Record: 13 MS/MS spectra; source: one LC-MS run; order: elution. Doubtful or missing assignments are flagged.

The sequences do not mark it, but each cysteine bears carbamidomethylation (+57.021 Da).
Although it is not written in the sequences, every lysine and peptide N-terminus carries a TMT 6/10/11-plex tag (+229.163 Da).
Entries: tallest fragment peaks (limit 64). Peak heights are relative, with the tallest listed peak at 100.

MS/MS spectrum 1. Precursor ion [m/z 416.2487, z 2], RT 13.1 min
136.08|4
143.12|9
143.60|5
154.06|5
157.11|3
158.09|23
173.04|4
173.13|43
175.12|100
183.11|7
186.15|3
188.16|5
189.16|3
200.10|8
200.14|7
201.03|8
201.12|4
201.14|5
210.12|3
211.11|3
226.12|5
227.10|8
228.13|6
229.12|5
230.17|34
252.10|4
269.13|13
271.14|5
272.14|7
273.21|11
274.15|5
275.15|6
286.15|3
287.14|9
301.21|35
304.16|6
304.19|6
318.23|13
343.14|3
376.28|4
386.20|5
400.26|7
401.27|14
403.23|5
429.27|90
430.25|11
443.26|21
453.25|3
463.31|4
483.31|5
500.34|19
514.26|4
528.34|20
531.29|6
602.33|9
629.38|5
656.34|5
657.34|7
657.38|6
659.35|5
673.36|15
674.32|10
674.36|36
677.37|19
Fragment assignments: no assignments
Candidate: none found

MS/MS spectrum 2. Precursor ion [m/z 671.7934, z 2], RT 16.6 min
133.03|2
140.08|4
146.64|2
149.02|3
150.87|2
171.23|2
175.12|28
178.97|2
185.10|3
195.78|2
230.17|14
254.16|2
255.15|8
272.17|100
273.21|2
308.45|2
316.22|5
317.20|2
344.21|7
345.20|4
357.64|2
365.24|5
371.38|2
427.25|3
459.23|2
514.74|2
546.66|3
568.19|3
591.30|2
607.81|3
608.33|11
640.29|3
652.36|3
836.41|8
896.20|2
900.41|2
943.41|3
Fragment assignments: no assignments
Candidate: unidentified

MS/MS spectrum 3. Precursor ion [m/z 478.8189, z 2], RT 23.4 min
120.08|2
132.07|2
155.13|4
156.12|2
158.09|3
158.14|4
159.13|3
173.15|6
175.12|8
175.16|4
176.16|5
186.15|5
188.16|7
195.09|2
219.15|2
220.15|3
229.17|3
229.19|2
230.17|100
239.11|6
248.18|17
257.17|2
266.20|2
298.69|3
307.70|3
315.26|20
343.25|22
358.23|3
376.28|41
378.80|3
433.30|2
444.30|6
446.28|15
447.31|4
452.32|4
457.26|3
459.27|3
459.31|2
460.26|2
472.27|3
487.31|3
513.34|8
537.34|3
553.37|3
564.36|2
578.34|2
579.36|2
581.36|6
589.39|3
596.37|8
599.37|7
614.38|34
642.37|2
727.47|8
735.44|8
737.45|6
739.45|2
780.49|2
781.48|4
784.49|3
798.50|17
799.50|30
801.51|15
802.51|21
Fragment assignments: no assignments
Candidate: unassigned

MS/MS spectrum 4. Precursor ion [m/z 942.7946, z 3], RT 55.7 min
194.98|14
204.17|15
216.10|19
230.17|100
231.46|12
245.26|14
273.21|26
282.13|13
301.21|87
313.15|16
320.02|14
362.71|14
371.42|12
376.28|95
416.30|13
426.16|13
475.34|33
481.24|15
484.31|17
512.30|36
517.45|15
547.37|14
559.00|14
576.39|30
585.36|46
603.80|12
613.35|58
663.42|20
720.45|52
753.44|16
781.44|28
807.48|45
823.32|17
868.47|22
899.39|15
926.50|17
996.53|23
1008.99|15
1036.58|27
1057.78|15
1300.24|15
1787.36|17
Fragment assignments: no assignments
Candidate: no confident match
Several fragments fit a peptide of similar m/z: APNTPASGANGDGSM(ox)SQTQSGSTVK [z=3] - 376.28 = y1, 475.34 = y2, 512.30 = b3, 576.39 = y3, 613.35 = b4, 663.42 = y4, 720.45 = y5, 781.44 = b6, 807.48 = y6, 868.47 = b7, 996.53 = b9, 1036.58 = y8

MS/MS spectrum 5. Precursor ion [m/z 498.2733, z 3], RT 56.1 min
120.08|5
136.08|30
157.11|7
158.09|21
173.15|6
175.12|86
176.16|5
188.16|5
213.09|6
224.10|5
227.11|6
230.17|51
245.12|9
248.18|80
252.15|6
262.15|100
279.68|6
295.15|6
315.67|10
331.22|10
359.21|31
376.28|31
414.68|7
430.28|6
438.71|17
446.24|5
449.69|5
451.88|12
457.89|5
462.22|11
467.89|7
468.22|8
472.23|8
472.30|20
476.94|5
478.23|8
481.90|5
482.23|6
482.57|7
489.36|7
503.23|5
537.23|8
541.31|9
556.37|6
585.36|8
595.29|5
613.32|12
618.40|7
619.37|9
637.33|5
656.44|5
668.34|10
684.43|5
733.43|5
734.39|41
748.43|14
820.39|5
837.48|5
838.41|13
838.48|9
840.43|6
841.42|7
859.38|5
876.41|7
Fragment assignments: no assignments
Candidate: no peptide assigned

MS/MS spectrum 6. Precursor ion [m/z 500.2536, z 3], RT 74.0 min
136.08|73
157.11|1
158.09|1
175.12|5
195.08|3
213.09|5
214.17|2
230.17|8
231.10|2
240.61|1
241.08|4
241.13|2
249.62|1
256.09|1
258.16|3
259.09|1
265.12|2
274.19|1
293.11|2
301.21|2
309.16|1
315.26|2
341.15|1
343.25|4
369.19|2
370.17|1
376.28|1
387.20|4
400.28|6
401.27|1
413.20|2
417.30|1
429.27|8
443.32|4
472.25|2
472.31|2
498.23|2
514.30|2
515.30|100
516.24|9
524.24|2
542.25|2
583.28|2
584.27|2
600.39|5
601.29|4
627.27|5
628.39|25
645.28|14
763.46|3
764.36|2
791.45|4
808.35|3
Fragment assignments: no assignments
Candidate: no reliable match

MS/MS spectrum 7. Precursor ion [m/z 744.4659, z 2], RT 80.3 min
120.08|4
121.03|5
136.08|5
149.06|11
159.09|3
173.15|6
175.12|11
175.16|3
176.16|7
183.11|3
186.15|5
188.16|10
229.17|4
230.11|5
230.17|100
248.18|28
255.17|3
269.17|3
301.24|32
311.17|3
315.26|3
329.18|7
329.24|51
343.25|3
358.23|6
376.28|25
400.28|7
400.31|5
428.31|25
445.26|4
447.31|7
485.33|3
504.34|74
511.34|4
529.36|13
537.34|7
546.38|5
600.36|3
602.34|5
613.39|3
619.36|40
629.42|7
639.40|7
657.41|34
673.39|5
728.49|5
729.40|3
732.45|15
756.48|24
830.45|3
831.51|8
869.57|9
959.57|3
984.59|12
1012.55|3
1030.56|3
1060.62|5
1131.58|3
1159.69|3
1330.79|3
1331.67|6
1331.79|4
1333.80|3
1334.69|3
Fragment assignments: 230.17 = intact tag, 504.34 = y3, 329.24 = b1, 619.36 = y4, 301.24 = a1, 376.28 = y1, 428.31 = b2, 529.36 = b3, 984.59 = b8, 869.57 = b7, 400.31 = a2, 602.34 = y4-NH3, 1060.62 = y9, 511.34 = b3-H2O, 959.57 = y8, 1159.69 = y10
Candidate: VVTLGLGDAGK
How sure: 0.30
Other possibilities: VVTLGLDGAGK, 0.25; none of these, 0.45
The peaks leave doubt about the order of one residue pair.
Further peaks fit a co-eluting peptide: QIEETLSHFR [z=2] - 175.12 = y1, 600.36 = b3, 729.40 = b4, 830.45 = b5, 1030.56 = b7, 1131.58 = y9

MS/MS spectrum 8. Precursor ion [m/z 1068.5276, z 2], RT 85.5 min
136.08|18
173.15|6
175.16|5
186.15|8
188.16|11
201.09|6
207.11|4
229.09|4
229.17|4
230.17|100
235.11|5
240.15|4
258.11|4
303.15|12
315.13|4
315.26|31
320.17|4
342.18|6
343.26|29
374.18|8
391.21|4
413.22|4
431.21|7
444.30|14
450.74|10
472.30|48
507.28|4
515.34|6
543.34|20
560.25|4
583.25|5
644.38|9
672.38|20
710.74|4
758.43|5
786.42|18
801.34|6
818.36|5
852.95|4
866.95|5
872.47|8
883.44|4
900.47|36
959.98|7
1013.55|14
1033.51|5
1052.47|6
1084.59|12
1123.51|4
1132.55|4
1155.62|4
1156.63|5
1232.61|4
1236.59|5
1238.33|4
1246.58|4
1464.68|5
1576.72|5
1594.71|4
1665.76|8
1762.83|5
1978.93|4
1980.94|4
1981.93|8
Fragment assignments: no assignments
Candidate: no peptide assigned

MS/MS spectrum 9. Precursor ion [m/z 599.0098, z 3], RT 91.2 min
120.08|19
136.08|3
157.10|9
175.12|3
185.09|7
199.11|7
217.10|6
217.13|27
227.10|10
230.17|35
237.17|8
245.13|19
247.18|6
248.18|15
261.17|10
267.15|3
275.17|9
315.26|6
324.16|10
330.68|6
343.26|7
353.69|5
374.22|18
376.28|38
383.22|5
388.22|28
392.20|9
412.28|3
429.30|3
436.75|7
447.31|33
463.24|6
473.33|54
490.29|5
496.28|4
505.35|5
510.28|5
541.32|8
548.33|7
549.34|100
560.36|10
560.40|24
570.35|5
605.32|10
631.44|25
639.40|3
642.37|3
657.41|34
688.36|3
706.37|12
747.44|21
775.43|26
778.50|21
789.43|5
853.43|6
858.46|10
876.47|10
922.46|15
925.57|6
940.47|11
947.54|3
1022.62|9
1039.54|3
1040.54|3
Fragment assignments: no assignments
Candidate: unassigned

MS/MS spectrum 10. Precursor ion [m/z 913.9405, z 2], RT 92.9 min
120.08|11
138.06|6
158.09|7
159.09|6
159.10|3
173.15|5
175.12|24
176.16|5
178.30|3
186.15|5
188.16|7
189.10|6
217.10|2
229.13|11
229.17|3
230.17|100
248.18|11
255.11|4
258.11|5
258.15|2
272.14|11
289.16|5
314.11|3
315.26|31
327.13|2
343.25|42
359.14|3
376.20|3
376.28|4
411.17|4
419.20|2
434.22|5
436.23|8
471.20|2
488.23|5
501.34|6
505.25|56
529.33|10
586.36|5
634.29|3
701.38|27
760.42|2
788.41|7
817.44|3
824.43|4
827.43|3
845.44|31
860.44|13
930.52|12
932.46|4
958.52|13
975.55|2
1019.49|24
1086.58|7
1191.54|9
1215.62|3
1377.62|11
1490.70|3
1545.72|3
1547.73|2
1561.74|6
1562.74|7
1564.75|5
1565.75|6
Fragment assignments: no assignments
Candidate: unidentified

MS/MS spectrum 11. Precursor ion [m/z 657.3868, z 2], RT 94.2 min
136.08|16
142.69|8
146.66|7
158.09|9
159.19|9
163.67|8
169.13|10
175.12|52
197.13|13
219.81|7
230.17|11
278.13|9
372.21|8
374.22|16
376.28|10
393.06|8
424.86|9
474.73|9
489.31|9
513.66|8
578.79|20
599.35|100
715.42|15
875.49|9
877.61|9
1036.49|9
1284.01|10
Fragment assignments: no assignments
Candidate: no reliable match

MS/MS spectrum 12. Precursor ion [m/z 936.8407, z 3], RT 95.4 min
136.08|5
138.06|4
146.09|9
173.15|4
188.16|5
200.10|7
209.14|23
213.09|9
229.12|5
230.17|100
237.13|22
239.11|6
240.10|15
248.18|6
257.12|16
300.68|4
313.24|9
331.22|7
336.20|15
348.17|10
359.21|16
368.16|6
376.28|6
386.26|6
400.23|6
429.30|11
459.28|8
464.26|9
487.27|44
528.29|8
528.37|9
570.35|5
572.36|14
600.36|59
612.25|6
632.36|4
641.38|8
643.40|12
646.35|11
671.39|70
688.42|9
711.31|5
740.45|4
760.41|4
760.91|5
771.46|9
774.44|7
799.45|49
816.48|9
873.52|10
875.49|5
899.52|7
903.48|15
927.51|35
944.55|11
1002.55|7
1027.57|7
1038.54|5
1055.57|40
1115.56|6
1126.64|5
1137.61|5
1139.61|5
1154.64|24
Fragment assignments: no assignments
Candidate: unidentified

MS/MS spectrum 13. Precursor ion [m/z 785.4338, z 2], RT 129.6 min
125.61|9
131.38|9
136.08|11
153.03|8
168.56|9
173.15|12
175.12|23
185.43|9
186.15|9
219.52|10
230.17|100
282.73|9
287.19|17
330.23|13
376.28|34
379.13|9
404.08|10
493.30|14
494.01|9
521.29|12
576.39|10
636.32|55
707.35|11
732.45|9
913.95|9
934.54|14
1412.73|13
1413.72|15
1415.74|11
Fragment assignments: no assignments
Candidate: unidentified

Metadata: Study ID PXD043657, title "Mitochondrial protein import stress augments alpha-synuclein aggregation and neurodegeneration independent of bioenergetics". The biological source of the sample is Mus musculus. Conditions of this sample: material: spinal cord, Triton X-100 insoluble fraction; extract: 0.5% Triton X-100 insoluble fraction. Protease for the digest: trypsin. Acquisition was done on Orbitrap Fusion Lumos.